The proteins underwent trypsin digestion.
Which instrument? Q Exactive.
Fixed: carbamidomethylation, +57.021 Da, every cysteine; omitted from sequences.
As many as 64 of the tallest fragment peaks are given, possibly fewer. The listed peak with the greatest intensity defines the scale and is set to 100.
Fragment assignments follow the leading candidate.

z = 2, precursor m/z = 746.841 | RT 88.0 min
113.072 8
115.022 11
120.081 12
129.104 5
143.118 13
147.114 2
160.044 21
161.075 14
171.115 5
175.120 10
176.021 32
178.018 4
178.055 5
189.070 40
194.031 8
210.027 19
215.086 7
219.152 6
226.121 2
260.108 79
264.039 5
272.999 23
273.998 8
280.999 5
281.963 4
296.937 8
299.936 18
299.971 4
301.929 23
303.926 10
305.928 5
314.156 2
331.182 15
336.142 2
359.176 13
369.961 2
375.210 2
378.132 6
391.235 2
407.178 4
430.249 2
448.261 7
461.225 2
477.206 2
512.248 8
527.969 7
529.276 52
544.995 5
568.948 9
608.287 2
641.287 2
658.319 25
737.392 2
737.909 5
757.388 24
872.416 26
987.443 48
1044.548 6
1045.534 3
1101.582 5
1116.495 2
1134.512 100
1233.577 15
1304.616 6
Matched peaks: 120.081 (imm F); 143.118 (internal AV-28); 161.075 (a2); 171.115 (internal AV); 175.120 (y1); 189.070 (b2); 226.121 (internal PQ); 260.108 (b3); 331.182 (a4); 359.176 (b4); 378.132 (internal FDD); 512.248 (y4-17); 529.276 (y4); 608.287 (y10-18^2); 641.287 (y5-17); 658.319 (y5); 757.388 (y6); 872.416 (y7); 987.443 (y8); 1116.495 (y9-18); 1134.512 (y9); 1233.577 (y10); 1304.616 (y11)
Best hit: GMAVFDDVEPQER
Confidence in the match: 99%
Close rivals: none
Modified residues: none
Formula: C63H97N17O23S
Calculated monoisotopic mass: 1491.6664 Da
Share of listed intensity explained: 63%
Backbone bonds with an ion: 9 of 12
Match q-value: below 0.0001